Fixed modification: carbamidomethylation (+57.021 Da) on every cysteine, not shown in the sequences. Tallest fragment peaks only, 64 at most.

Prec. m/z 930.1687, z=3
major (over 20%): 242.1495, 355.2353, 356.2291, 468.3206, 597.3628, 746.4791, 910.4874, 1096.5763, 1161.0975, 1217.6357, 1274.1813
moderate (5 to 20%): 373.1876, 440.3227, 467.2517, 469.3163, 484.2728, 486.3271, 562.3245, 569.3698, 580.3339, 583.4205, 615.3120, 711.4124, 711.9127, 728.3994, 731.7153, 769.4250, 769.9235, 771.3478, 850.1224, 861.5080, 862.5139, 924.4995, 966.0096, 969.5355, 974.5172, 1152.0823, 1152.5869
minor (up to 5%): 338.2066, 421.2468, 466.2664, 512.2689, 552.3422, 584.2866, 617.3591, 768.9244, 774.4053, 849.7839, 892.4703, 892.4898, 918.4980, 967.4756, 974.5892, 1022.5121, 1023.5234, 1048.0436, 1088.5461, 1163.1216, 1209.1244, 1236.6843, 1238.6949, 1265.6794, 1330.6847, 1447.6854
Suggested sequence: unknown
Measured neutral mass: 2787.484 Da

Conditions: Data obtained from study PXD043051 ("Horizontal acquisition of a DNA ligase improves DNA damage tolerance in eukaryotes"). organism=Adineta vaga. Experimental condition: material: whole animal soluble protein extract. Digestion: trypsin. The instrument in this experiment was timsTOF Pro.